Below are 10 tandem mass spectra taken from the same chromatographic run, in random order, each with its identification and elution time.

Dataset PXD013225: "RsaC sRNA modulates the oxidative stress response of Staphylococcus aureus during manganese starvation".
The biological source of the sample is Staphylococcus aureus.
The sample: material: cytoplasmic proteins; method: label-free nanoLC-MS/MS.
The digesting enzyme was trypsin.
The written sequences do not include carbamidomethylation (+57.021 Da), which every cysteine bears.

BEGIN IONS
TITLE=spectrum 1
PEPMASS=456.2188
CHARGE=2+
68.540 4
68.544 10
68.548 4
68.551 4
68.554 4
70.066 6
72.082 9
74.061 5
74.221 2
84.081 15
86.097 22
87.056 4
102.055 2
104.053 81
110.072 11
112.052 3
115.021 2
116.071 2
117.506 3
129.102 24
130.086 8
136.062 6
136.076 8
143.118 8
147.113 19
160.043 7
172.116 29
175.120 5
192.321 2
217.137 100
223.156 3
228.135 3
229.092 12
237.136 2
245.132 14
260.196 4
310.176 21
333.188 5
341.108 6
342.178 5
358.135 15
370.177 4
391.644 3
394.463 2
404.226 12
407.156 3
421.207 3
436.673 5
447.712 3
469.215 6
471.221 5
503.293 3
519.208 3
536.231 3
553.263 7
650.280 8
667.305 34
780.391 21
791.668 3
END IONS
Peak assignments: 147.113 y1 +K | 310.176 y2 +Y | 553.263 y4 +NE | 667.305 y5 +N | 780.391 y6 +L | 245.132 b2 +ML | 129.102 y1-H2O | 130.086 y1-NH3 | 421.207 y3-H2O | 536.231 y4-NH3 | 650.280 y5-NH3 | 217.137 a2 | 228.135 internal LN | 229.092 internal NN | 342.178 internal LNN | 358.135 internal NNE | 407.156 internal NEY | 471.221 internal LNNE | 84.081 immonium K-NH3 | 86.097 immonium L/I | 87.056 immonium N | 102.055 immonium E | 104.053 immonium M | 136.076 immonium Y
Candidate: MLNNEYK
Match confidence: 99%
Retention time: 42.2 min

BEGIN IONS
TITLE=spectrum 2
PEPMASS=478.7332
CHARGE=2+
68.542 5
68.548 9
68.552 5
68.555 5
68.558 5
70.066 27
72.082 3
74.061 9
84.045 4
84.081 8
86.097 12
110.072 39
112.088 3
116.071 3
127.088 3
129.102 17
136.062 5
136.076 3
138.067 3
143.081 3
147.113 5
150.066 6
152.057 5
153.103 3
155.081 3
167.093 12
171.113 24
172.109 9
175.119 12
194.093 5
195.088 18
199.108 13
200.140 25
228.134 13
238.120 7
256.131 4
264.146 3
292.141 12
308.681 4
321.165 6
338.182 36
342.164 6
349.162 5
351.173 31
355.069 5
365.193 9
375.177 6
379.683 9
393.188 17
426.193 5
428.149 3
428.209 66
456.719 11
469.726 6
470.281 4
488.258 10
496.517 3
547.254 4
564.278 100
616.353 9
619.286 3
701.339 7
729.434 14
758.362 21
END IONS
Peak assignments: 175.119 y1 +R | 338.182 y2 +Y | 564.278 y4 +PE | 701.339 y5 +H | 351.173 y5²⁺ | 758.362 y6 +G | 379.683 y6²⁺ | 428.209 y7²⁺ +P | 199.108 b2 +TP | 256.131 b3 +G | 393.188 b4 +H | 619.286 b6 +PE | 547.254 y4-NH3 | 342.164 y5-H2O²⁺ | 238.120 b3-H2O | 375.177 b4-H2O | 74.061 a1 | 171.113 a2 | 228.134 a3 | 365.193 a4 | 469.726 precursor-H2O²⁺ | 127.088 internal PG-CO | 155.081 internal PG | 167.093 internal GH-CO | 195.088 internal GH | 292.141 internal PGH | 70.066 immonium P | 84.045 immonium E-H2O | 110.072 immonium H | 112.088 immonium R-NH3 | 136.076 immonium Y
Candidate: TPGHPEYR
Match confidence: 99%
Retention time: 33.6 min

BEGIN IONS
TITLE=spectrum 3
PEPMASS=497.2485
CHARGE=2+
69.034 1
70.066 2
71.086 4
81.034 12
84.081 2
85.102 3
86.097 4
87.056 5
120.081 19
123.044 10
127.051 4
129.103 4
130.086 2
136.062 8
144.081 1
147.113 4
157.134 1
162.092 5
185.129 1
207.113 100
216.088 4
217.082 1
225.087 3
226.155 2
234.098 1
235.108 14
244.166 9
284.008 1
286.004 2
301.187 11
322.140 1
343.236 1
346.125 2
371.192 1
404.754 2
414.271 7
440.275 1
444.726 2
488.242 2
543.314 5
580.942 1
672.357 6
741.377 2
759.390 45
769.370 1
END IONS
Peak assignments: 147.113 y1 +K | 244.166 y2 +P | 301.187 y3 +G | 414.271 y4 +L | 543.314 y5 +E | 672.357 y6 +E | 759.390 y7 +S | 235.108 b2 +SF | 322.140 b3 +S | 129.103 y1-H2O | 130.086 y1-NH3 | 226.155 y2-H2O | 741.377 y7-H2O | 371.192 y7-H2O²⁺ | 444.726 y8-H2O²⁺ | 207.113 a2 | 488.242 precursor-H2O²⁺ | 217.082 internal SE | 346.125 internal SEE | 70.066 immonium P | 84.081 immonium K-NH3 | 86.097 immonium L/I | 120.081 immonium F
Candidate: SFSEELGPK
Match confidence: 99%
Retention time: 68.2 min

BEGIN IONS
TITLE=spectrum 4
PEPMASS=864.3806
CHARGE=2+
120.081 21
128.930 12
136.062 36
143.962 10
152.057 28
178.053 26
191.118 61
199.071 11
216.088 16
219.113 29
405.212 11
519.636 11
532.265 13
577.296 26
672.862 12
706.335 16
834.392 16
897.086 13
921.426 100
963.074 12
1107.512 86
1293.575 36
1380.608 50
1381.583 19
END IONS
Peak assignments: 405.212 y3 +ETR | 577.296 y5 +TA | 706.335 y6 +E | 834.392 y7 +Q | 921.426 y8 +S | 1107.512 y9 +W | 1293.575 y11 +GE | 1380.608 y12 +S | 219.113 b2 +AF | 191.118 a2 | 120.081 immonium F
Candidate: AFESGEWSQETAETR
Match confidence: 99%
Retention time: 86.0 min

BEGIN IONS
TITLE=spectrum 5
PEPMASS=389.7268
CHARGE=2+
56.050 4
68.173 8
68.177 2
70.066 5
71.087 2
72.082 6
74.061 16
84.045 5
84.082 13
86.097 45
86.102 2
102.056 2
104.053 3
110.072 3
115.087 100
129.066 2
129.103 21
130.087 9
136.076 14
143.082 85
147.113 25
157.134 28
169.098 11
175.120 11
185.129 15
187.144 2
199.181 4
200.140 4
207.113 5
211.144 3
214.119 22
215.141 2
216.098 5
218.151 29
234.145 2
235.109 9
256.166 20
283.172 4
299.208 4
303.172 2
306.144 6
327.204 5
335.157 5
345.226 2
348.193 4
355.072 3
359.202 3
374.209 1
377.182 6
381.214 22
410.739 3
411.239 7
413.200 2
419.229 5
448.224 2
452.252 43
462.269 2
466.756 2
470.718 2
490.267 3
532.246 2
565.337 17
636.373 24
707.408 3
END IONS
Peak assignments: 147.113 y1 +K | 218.151 y2 +A | 381.214 y3 +Y | 452.252 y4 +A | 565.337 y5 +I | 283.172 y5²⁺ | 636.373 y6 +A | 707.408 y7 +A | 143.082 b2 +AA | 214.119 b3 +A | 327.204 b4 +I | 129.103 y1-H2O | 130.087 y1-NH3 | 200.140 y2-H2O | 115.087 a2 | 299.208 a4 | 157.134 internal AI-CO | 185.129 internal AI | 207.113 internal AY-CO | 235.109 internal AY | 256.166 internal AAI | 306.144 internal AYA | 348.193 internal IAY | 419.229 internal AIAY | 84.082 immonium K-NH3 | 86.097 immonium L/I | 136.076 immonium Y
Candidate: AAAIAYAK
Match confidence: 99%
Retention time: 37.8 min

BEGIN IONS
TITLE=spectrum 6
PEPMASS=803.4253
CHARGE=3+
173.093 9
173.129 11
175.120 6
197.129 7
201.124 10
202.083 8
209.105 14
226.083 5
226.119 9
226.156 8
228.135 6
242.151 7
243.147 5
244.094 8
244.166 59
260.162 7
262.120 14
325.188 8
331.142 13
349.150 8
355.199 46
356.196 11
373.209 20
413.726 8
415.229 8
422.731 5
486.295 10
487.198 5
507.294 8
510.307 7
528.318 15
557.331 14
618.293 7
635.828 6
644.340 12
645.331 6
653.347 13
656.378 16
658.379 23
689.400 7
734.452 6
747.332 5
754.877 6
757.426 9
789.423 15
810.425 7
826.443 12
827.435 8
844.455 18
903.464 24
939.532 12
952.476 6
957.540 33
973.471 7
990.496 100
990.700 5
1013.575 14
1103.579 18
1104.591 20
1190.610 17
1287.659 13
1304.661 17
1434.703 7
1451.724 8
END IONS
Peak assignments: 244.166 y2 +PK | 373.209 y3 +E | 486.295 y4 +I | 557.331 y5 +A | 658.379 y6 +T | 789.423 y7 +M | 903.464 y8 +N | 990.496 y9 +S | 1103.579 y10 +I | 1190.610 y11 +S | 1304.661 y12 +N | 1451.724 y13 +F | 173.093 b2 +TA | 415.229 b4 +NK | 528.318 b5 +I | 656.378 b6 +Q | 757.426 b7 +T | 844.455 b8 +S | 422.731 b8²⁺ | 957.540 b9 +I | 653.347 b12²⁺ +FNS | 810.425 b15²⁺ +ISN | 226.156 y2-H2O | 355.199 y3-H2O | 973.471 y9-NH3 | 1434.703 y13-NH3 | 510.307 b5-H2O | 826.443 b8-H2O | 827.435 b8-NH3 | 413.726 b8-H2O²⁺ | 939.532 b9-H2O | 644.340 b12-H2O²⁺ | 173.129 internal SI-CO | 201.124 internal SI | 202.083 internal NS | 242.151 internal IQ | 243.147 internal NK | 262.120 internal FN | 331.142 internal FNS-H2O | 349.150 internal FNS | 1104.591 y10 M+1
Candidate: TANKIQTSIFNSISNMTAIEPK
Match confidence: 99%
Retention time: 138.9 min

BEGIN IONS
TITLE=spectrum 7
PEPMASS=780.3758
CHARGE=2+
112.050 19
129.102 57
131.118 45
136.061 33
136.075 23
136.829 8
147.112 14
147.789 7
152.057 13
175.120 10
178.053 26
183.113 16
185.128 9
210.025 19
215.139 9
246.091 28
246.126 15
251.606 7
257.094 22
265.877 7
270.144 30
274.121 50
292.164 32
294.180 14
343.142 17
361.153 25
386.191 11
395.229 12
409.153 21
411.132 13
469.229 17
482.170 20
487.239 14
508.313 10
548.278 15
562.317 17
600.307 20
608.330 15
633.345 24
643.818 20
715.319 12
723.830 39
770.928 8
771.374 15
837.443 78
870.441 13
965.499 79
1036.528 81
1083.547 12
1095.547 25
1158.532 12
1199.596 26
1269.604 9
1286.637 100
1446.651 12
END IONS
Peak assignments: 147.112 y1 +K | 562.317 y4 +QMR | 633.345 y5 +A | 837.443 y7 +GF | 965.499 y8 +Q | 1036.528 y9 +A | 1199.596 y10 +Y | 600.307 y10²⁺ | 1286.637 y11 +S | 643.818 y11²⁺ | 1446.651 y12 +C | 723.830 y12²⁺ | 274.121 b2 +IC | 361.153 b3 +S | 129.102 y1-H2O | 1269.604 y11-NH3 | 715.319 y12-NH3²⁺ | 343.142 b3-H2O | 246.126 a2 | 771.374 precursor-H2O²⁺ | 411.132 internal CSY | 482.170 internal CSYA | 136.075 immonium Y
Candidate: ICSYAQGFAQMRK
Match confidence: 99%
Retention time: 89.6 min

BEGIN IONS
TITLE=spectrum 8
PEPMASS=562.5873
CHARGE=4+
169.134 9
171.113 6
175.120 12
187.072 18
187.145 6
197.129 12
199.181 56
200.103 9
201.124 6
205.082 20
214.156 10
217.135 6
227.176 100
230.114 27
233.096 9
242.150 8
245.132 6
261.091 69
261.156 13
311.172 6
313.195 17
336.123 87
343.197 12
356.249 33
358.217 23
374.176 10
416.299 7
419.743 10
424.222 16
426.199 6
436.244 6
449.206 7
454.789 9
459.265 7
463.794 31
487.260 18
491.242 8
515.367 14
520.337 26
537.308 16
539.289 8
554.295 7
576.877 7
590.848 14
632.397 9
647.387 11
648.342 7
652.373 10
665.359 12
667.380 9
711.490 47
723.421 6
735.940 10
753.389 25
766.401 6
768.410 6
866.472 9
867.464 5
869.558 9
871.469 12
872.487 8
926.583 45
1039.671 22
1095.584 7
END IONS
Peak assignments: 175.120 y1 +R | 416.299 y3 +KL | 515.367 y4 +V | 711.490 y6 +PV | 356.249 y6²⁺ | 869.558 y8 +GT | 926.583 y9 +G | 463.794 y9²⁺ | 1039.671 y10 +I | 520.337 y10²⁺ | 576.877 y11²⁺ +I | 200.103 b2 +AQ | 753.389 b7 | 866.472 b8 +I | 1095.584 b10 +TQ | 454.789 y9-H2O²⁺ | 632.397 y12-NH3²⁺ | 311.172 b3-NH3 | 539.289 b10-H2O²⁺ | 652.373 b12-H2O²⁺ | 343.197 internal ITQ | 426.199 internal PVDN
Candidate: AQKPVDNITQIIGGTPVVKLR
Match confidence: 99%
Apparently also in the isolation window: LLKKPTSHFQLSTTQLYNK [z=4] - 227.176 b2 | 261.156 y2 | 424.222 y3 | 537.308 y4 | 665.359 y5 | 867.464 y7
Retention time: 137.5 min

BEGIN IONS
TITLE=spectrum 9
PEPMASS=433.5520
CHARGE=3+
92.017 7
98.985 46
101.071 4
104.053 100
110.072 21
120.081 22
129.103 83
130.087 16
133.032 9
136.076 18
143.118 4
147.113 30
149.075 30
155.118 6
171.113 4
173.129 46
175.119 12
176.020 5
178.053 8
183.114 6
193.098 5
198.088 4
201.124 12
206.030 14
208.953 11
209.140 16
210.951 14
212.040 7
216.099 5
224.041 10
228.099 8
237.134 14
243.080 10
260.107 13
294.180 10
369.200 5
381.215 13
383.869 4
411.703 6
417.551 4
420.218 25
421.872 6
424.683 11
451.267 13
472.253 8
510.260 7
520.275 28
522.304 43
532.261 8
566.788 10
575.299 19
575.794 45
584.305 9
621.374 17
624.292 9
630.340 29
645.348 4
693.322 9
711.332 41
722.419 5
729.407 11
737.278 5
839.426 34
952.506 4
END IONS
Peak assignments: 147.113 y1 +K | 294.180 y2 +F | 381.215 y3 +S | 510.260 y4 +E | 711.332 y6 +SN | 839.426 y7 +K | 420.218 y7²⁺ | 952.506 y8 +I | 520.275 y9²⁺ +S | 584.305 y10²⁺ +Q | 260.107 b2 +MQ | 129.103 y1-H2O | 130.087 y1-NH3 | 693.322 y6-H2O | 411.703 y7-NH3²⁺ | 575.299 y10-H2O²⁺ | 575.794 y10-NH3²⁺ | 243.080 b2-NH3 | 173.129 internal SI-CO | 183.114 internal SI-H2O | 198.088 internal QS-H2O | 201.124 internal SI | 216.099 internal QS | 101.071 immonium Q | 104.053 immonium M | 120.081 immonium F
Candidate: MQSIKSNESFK
Match confidence: 99%
Retention time: 58.3 min

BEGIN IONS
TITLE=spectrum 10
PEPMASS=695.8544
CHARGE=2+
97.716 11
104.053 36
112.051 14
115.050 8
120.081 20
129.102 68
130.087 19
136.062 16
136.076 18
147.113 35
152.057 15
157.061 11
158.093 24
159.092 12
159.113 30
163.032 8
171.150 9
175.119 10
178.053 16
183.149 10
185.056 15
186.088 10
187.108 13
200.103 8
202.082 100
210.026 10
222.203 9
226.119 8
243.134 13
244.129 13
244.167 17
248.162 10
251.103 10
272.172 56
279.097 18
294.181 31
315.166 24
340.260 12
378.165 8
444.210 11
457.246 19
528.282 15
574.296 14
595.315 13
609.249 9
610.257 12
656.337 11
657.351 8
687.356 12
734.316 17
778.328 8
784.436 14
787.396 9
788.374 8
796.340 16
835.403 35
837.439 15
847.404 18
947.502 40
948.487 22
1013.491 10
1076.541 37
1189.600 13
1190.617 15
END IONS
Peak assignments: 147.113 y1 +K | 294.181 y2 +F | 457.246 y3 +Y | 528.282 y4 +A | 656.337 y5 +Q | 784.436 y6 +K | 947.502 y7 +Y | 1076.541 y8 +E | 595.315 y9²⁺ +I | 202.082 b2 +SN | 315.166 b3 +I | 444.210 b4 +E | 129.102 y1-H2O | 130.087 y1-NH3 | 185.056 b2-NH3 | 120.081 immonium F | 136.076 immonium Y
Candidate: SNIEYKQAYFK
Match confidence: 99%
Retention time: 86.6 min